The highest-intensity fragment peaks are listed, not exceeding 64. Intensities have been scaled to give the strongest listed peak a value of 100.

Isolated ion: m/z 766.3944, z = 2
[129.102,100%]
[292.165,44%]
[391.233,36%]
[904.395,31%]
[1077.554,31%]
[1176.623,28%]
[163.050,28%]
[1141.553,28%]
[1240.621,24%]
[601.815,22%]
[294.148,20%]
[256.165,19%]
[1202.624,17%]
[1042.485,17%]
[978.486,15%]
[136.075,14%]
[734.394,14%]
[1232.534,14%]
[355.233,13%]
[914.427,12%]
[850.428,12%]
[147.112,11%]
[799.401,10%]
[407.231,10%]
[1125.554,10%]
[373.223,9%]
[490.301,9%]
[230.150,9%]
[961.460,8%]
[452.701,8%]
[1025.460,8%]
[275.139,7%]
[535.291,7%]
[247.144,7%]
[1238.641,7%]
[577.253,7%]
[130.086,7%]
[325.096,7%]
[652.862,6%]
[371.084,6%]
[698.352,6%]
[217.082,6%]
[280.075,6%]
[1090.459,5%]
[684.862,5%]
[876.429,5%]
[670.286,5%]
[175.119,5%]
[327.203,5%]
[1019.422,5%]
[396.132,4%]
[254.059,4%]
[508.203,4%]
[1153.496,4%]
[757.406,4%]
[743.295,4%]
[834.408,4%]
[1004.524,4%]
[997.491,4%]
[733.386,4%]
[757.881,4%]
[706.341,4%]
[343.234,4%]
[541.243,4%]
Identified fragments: y1-H2O 129.102; y1-NH3 130.086; imm Y 136.075; y1 147.112; y2-CH4SO 230.150; b2-NH3 275.139; b2 292.165; y2 294.148; int. VVQ 327.203; y3-CH4SO 343.234; b3-H2O 373.223; b3 391.233; y3 407.231; b4 490.301; int. QDTY 508.203; y4 535.291; y11-CH4SO++ 652.862; y11++ 684.862; y5 698.352; b6 733.386; p-CH4SO++ 734.394; p-NH3++ 757.881; y6 799.401; y7-CH4SO 850.428; y7 914.427; y8-CH4SO 978.486; b8 997.491; y8-NH3 1025.460; y8 1042.485; y9-CH4SO 1077.554; b9 1125.554; y9 1141.553; y10-CH4SO 1176.623; b10 1238.641; y10 1240.621
Suggested sequence: YKVVQDTYQIM(ox)K
Confidence in the match: 99%
Chemical formula: C69H110N16O21S; Intensity explained: 67%; Organism: Homo sapiens; Observed mass: 1530.774 Da; Order not shown by the fragments: none

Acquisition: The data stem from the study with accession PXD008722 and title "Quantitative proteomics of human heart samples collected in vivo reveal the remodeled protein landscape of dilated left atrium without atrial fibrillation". The biological source of the sample is Homo sapiens. Recorded for this sample: material: right atrium biopsy; clinical group: mitral valve regurgitation; fraction: 11. For digestion, trypsin was used. The fragmentation method was HCD, and the measurements were made on Q Exactive.